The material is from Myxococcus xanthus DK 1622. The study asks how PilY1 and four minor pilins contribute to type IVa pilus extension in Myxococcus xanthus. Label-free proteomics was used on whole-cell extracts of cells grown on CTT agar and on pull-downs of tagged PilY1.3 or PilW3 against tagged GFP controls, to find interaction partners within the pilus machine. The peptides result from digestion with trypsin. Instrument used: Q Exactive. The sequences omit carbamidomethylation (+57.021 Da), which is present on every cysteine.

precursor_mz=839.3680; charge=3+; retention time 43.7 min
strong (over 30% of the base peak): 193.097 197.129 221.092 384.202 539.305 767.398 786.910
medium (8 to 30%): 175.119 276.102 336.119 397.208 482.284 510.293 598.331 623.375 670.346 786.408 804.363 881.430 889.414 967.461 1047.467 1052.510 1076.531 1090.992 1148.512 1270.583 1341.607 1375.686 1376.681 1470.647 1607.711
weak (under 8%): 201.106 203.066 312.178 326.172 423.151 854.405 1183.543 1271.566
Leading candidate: GYDSCGVAVHEASMGNNPMGGLHR, 99%
Monoisotopic mass: 2515.0791 Da
Measured neutral mass: 2515.082 Da
Order taken from the database: G1-Y2, G6-V7, A8-V9, G15-N17, G21-L22
Assigned peaks: 767.40 y7, 193.10 a2, 539.31 y5, 384.20 y7(2+), 221.09 b2, 336.12 b3, 175.12 y1, 670.35 y6, 804.36 y15(2+), 1052.51 y10, 1341.61 y13, 967.46 y19(2+), 276.10 internal-SMG, 1148.51 y22(2+), 1090.99 y21(2+), 482.28 y4, 1470.65 y14, 889.41 y17(2+), 1270.58 y12, 1047.47 y20(2+), 1607.71 y15, 312.18 y2, 203.07 internal-DS, 423.15 b4, 1183.54 y11